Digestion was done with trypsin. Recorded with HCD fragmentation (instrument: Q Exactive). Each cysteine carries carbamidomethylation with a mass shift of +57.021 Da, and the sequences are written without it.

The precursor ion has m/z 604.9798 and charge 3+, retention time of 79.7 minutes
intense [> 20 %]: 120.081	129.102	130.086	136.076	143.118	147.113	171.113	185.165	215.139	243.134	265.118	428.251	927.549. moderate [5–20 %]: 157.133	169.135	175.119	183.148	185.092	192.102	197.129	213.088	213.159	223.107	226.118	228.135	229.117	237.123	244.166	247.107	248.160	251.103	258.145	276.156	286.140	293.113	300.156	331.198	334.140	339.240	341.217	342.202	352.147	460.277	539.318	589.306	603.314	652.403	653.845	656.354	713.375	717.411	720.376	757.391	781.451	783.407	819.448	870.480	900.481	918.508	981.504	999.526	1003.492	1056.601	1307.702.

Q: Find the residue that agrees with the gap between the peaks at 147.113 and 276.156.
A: The distance between the peaks is 129.043, which fits the residue mass of glutamate (E), 129.043.

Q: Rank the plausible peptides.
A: IEYTSYEPLKEAIEK - high

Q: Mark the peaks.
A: 136.076: imm. Y, 215.139: a2, 129.102: y1-H2O, 927.549: y8, 243.134: b2, 147.113: y1, 130.086: y1-NH3, 334.140: internal-YTS-H2O, 258.145: y2-H2O, 1056.601: y9, 652.403: internal-PLKEAI, 460.277: y4, 653.845: y11++, 717.411: y6, 539.318: internal-PLKEA, 276.156: y2, 339.240: internal-PLK, 352.147: internal-YTS

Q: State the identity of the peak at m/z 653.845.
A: The signal at m/z 653.845 is annotated y11++: the last 11 residues (SYEPLKEAIEK), charge 2+.

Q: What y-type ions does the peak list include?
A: y1, y2, y4, y6, y8, y9 and y11.

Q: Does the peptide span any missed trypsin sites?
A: n = 1; after K10.

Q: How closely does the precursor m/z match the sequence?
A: The calculated value is m/z 604.9804, and the resulting error is -1.0 ppm.